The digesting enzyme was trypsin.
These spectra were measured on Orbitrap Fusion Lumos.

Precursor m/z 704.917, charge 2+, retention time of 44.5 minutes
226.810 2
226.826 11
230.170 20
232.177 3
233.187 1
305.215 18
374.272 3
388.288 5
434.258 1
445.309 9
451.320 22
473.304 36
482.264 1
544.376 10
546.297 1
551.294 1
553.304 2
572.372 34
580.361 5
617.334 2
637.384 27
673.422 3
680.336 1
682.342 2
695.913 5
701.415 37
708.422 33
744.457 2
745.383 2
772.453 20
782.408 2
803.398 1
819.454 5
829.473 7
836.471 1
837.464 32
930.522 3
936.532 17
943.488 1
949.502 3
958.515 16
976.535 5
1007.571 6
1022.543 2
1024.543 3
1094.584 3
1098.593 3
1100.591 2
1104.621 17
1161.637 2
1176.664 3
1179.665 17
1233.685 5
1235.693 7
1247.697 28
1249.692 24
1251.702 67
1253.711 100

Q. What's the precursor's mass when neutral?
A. 1407.819 Da, the result of (m/z minus 1.00728) times 2.

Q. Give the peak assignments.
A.
305.215: cleaved tag
374.272: a1
445.309: a2
451.320: y1
473.304: b2
544.376: a3
572.372: b3
580.361: y2
637.384: y3
673.422: a4
695.913: prec-H2O^2
701.415: b4
708.422: y4
744.457: a5
772.453: b5
819.454: y5-H2O
829.473: b6
837.464: y5
930.522: a7
936.532: y6
958.515: b7
1007.571: y7

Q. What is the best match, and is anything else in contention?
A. (tmtpro)-PAVEAGEK(tmtpro) [confident, 99%]